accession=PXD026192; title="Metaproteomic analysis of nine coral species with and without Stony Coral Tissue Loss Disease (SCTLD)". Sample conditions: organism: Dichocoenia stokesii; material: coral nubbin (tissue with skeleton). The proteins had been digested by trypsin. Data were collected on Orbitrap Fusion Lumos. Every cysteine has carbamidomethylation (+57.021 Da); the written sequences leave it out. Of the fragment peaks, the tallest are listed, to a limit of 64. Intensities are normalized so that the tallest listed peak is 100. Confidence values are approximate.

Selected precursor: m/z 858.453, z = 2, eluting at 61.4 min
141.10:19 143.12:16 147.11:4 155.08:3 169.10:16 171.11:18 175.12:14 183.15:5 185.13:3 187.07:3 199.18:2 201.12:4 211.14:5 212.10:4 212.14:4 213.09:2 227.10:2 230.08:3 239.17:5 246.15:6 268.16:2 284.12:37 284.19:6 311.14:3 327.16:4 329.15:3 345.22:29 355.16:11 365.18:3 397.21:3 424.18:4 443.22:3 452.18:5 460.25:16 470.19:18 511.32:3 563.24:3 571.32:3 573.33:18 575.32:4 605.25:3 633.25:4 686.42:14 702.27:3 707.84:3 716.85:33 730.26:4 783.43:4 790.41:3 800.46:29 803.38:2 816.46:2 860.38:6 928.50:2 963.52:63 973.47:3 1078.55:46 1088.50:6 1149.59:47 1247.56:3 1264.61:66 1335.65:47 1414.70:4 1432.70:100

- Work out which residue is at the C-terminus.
  R, arginine.

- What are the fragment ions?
  int PA-CO 141.10, a2+ 143.12, int PA 169.10, b2+ 171.11, y1+ 175.12, int LP-CO 183.15, int AD 187.07, int LP 211.14, y2+ 246.15, int PAD 284.12, b3+ 284.19, y3+ 345.22, int PADA 355.16, int LPAD 397.21, y4-NH3+ 443.22, y4+ 460.25, int PADAD 470.19, y5+ 573.33, int PADADY 633.25, y6+ 686.42, y13-H2O++ 707.84, y13++ 716.85, y7-NH3+ 783.43, y7+ 800.46, y8+ 963.52, y9+ 1078.55, y10+ 1149.59, y11+ 1264.61, y12+ 1335.65, y13-H2O+ 1414.70, y13+ 1432.70

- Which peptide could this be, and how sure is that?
  - GLLPADADYNLLDVAR (almost certain, 99%)

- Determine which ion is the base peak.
  The peak at m/z 1432.70 belongs to y13+, i.e. the last 13 residues (PADADYNLLDVAR), charge 1+.

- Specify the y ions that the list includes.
  y1, y2, y3, y4, y5, y6, y7, y8, y9, y10, y11, y12 and y13.